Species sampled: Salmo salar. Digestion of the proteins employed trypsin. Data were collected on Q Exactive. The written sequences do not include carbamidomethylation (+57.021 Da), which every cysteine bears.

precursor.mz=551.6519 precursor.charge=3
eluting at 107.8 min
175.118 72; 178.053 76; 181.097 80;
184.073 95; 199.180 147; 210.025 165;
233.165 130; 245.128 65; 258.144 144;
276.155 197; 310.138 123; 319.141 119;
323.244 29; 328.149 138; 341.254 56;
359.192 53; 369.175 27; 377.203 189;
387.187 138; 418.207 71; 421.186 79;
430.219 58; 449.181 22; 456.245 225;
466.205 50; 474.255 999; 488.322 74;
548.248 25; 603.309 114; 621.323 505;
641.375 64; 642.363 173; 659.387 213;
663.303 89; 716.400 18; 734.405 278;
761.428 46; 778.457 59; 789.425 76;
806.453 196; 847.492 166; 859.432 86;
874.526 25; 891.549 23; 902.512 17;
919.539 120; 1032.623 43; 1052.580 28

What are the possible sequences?
KIVFNGFLLFPTEK
Estimated probability: 99%
Other candidates: none

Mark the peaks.
m/z 276.155: y2
m/z 377.203: y3
m/z 474.255: y4
m/z 621.323: y5
m/z 734.405: y6
m/z 847.492: y7
m/z 341.254: b3
m/z 488.322: b4
m/z 659.387: b6
m/z 806.453: b7
m/z 919.539: b8
m/z 1032.623: b9
m/z 258.144: y2-H2O
m/z 359.192: y3-H2O
m/z 456.245: y4-H2O
m/z 603.309: y5-H2O
m/z 716.400: y6-H2O
m/z 323.244: b3-H2O
m/z 641.375: b6-H2O
m/z 642.363: b6-NH3
m/z 789.425: b7-NH3
m/z 902.512: b8-NH3
m/z 778.457: a7
m/z 891.549: a8
m/z 245.128: int(FP)
m/z 310.138: int(PTE-H2O)
m/z 319.141: int(FNG)
m/z 328.149: int(PTE)
m/z 418.207: int(VFNG)
m/z 466.205: int(FNGF)

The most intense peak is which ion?
m/z 474.255 corresponds to y4, i.e. the last 4 residues (PTEK), charge 1+.

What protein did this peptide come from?
Complement C1q subcomponent subunit C (C1QC, B5X3K9), residues 234 to 247.

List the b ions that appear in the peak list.
b3, b4, b6, b7, b8 and b9.

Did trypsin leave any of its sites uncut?
Missed cleavages: 1; C-terminal to K1.